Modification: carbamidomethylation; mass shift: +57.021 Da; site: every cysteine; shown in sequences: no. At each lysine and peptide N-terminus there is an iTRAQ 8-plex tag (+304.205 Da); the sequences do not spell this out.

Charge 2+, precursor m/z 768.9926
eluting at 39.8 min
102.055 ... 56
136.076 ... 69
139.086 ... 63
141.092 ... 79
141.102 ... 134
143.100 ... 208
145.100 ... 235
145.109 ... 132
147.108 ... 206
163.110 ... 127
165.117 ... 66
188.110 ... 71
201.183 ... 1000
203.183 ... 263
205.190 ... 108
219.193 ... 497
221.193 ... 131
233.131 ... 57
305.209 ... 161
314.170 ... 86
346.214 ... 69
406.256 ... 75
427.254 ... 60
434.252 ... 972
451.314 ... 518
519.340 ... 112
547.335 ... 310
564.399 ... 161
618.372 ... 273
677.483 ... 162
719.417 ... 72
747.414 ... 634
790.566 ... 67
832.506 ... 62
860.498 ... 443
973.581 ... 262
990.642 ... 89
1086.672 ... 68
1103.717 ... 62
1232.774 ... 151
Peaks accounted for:
- 451.31: y1
- 564.40: y2
- 677.48: y3
- 790.57: y4
- 990.64: y6
- 1103.72: y7
- 434.25: b1
- 547.34: b2
- 618.37: b3
- 747.41: b4
- 860.50: b5
- 973.58: b6
- 1086.67: b7
- 406.26: a1
- 519.34: a2
- 719.42: a4
- 832.51: a5
- 314.17: int(IAE)
- 427.25: int(IAEI)
- 102.06: immonium E
- 305.21: intact tag
Candidate: EIAEILLK, 99%
Formula: C57[13C]14H125N15[15N]2O19
Calculated monoisotopic mass: 1535.9748 Da
Mass error: -2.7 ppm
Bonds covered: 7 of 7
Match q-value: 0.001
Organism: Microcystis aeruginosa

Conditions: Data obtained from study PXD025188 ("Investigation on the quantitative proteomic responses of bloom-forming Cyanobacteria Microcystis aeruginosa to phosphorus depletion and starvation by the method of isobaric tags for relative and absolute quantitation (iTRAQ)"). The sample was taken from Microcystis aeruginosa. Peptides were generated by digestion with trypsin. Spectra were recorded on Q Exactive HF using HCD fragmentation.